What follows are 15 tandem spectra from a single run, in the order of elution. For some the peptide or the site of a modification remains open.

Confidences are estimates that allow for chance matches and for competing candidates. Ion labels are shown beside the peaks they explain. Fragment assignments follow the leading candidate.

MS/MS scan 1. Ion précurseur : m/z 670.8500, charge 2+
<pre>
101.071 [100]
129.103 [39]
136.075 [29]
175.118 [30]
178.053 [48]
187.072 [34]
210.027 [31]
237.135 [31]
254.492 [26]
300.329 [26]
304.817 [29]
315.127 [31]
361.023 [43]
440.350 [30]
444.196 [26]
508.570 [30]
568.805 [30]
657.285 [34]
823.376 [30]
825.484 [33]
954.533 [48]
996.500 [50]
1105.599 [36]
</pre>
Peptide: no peptide assigned

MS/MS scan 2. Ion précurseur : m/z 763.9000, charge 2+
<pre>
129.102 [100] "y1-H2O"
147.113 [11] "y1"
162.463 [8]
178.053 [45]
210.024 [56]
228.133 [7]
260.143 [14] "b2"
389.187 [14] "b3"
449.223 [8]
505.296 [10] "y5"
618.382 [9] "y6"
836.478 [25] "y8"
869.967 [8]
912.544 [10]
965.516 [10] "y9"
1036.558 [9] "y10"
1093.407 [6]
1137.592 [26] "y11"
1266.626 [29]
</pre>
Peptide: MKETAEAFLGTTVK with an M+1 precursor 0.90

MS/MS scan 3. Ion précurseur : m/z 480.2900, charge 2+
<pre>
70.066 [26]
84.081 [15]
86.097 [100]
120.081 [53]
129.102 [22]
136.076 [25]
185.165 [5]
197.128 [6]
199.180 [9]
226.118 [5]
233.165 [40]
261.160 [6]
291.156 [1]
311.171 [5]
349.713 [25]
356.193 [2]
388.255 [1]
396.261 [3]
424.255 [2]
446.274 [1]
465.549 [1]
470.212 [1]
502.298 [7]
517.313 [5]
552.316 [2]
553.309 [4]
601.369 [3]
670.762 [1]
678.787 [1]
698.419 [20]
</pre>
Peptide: no peptide assigned

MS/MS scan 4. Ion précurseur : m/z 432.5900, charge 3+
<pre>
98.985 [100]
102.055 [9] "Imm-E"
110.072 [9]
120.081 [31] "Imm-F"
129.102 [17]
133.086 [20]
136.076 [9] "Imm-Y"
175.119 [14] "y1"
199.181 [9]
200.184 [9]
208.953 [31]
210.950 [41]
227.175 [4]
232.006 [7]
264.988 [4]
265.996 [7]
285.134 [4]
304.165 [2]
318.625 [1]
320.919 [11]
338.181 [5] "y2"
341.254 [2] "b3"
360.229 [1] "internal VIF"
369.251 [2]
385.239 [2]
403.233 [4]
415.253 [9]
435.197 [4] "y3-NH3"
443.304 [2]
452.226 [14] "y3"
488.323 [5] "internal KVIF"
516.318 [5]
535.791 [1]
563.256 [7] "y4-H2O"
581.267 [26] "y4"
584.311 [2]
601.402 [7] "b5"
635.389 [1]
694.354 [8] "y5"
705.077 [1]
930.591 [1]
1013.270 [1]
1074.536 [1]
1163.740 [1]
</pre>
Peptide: LKVIFLENYR with an M+1 precursor 0.90

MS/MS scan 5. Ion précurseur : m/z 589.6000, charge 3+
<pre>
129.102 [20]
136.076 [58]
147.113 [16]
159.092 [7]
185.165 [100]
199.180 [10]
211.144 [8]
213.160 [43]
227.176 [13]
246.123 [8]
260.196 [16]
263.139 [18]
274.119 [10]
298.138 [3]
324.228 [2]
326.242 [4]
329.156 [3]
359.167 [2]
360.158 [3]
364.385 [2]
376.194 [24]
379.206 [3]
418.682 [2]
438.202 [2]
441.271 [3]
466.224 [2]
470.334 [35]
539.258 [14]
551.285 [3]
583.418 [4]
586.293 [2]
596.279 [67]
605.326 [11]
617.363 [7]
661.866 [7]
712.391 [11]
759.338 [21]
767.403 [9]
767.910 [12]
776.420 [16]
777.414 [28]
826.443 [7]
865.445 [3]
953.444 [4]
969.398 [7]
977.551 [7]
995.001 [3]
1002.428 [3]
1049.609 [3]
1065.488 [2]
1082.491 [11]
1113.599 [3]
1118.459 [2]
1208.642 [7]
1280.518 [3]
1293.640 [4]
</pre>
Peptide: no confident match

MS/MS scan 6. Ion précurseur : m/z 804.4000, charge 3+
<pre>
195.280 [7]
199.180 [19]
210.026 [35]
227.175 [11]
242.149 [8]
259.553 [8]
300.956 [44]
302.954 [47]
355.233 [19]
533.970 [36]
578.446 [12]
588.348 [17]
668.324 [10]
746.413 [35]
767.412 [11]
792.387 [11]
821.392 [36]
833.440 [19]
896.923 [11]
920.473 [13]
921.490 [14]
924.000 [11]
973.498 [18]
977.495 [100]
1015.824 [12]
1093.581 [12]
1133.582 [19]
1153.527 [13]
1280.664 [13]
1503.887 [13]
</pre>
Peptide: none found
Some peaks fit a peptide that may have been co-isolated: QTEGKVDIVC(cam)FGVGSSGTVTGVGR (3+), giving 588.348 [y6]; 746.413 [y8]; 920.473 [y10]; 977.495 [y11]; 1280.664 [y14]

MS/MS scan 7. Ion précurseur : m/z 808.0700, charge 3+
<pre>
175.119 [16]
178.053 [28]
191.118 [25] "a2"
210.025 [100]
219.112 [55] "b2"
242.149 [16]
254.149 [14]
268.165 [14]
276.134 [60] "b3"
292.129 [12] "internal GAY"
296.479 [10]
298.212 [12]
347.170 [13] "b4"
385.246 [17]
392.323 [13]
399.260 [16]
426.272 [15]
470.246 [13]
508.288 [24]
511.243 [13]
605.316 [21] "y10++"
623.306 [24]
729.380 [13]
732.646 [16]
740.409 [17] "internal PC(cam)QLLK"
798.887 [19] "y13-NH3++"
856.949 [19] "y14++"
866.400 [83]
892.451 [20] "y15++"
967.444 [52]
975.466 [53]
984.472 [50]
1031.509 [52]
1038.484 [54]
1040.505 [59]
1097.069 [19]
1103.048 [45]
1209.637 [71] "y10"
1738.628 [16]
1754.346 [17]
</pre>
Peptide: FAGAYEAVQFEPC(cam)QLLKDHAK 0.90

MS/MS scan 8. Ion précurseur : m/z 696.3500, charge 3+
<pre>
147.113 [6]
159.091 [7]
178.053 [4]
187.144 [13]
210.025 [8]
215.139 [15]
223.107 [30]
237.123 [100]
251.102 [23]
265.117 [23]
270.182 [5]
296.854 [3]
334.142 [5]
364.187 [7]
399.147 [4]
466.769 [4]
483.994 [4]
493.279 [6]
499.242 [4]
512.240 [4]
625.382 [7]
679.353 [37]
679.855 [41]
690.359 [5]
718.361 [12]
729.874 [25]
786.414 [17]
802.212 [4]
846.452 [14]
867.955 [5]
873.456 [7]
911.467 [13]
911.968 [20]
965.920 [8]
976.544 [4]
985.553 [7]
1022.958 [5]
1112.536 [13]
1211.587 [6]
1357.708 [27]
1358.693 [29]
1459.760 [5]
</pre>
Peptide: no peptide assigned

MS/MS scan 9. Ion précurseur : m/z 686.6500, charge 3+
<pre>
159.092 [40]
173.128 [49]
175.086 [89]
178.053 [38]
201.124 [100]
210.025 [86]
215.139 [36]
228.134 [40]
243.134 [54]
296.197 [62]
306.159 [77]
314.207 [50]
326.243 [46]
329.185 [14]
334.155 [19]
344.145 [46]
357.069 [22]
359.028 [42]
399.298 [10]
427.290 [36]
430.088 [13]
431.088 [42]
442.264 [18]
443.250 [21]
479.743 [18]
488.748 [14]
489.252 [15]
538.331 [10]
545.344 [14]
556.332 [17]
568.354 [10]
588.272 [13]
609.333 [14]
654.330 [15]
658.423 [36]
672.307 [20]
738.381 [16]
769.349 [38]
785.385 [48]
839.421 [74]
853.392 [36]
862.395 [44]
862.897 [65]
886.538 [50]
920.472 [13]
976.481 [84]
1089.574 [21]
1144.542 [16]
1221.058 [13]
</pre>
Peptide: none found

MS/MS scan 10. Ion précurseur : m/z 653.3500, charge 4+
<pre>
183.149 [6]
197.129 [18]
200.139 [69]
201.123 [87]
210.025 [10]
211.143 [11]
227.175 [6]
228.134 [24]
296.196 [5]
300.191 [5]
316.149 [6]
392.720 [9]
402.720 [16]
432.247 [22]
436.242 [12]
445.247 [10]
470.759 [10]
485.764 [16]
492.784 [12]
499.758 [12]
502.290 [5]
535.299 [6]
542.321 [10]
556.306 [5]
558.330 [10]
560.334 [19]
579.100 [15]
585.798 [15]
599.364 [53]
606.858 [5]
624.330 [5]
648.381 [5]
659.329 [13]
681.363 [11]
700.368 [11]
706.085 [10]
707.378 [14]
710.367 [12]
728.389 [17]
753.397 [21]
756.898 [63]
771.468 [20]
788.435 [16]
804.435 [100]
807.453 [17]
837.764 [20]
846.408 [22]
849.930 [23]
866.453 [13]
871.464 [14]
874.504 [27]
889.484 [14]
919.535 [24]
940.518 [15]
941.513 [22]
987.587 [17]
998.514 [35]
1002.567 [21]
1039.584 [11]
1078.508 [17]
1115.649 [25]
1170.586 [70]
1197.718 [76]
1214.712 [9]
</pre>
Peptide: none found

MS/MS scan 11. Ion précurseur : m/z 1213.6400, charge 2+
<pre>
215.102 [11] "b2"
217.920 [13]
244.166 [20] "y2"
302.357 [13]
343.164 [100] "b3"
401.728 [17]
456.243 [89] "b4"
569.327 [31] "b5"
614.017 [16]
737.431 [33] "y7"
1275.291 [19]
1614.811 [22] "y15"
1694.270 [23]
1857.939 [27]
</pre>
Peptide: DVQIILESTSNQNFVGSIVHPK with an M+1 precursor 0.90

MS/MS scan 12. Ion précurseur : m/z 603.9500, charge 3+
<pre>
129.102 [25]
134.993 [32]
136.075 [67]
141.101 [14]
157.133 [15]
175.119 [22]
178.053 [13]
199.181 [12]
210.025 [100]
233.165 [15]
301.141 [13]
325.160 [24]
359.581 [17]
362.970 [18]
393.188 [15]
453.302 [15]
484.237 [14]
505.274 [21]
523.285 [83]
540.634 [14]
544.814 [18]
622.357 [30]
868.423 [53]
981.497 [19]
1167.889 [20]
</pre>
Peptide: unidentified

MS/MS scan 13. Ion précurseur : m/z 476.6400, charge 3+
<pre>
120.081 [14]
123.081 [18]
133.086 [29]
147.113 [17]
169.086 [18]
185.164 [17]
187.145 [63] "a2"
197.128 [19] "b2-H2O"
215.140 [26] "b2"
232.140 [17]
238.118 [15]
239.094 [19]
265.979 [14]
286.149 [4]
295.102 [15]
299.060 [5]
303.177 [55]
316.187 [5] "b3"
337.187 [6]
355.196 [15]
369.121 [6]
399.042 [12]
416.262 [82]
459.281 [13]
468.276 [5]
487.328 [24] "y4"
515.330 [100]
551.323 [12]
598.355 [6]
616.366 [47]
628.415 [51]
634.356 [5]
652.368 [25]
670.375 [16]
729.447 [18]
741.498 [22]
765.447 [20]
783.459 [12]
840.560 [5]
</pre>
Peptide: LTTLIRAATIAKR 0.40

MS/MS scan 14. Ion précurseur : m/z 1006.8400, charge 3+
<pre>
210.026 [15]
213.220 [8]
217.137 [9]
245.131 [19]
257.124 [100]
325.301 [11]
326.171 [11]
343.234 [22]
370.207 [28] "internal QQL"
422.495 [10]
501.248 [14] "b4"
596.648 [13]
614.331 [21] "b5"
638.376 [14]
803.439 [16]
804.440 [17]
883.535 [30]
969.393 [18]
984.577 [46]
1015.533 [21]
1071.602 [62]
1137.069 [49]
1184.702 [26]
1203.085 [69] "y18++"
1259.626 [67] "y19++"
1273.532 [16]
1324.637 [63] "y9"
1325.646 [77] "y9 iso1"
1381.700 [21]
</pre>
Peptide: MQQLLRFNSLTFQSIRWNC(cam)PWHR 0.40; else NAAIMIMNEANVEAFGRPAFNFYSIVK with an M+1 precursor 0.20

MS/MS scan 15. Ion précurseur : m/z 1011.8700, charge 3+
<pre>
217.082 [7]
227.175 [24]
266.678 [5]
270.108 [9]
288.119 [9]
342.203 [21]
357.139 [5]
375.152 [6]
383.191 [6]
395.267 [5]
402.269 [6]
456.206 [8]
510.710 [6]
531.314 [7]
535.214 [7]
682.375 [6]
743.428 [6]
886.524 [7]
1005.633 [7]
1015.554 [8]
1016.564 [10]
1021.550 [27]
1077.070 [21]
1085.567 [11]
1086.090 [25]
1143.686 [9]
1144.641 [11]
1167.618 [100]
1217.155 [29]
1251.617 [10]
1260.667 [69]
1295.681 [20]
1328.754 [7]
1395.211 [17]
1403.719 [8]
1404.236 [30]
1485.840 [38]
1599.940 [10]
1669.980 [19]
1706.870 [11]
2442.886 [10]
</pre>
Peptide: no confident match

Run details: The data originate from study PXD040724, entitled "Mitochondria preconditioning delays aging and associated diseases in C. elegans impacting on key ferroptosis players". Taxonomy: Caenorhabditis elegans. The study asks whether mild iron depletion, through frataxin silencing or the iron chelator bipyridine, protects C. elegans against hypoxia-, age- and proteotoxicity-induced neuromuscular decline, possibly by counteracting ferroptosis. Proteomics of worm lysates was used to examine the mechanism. Digestion enzyme: trypsin. MS used: Q Exactive.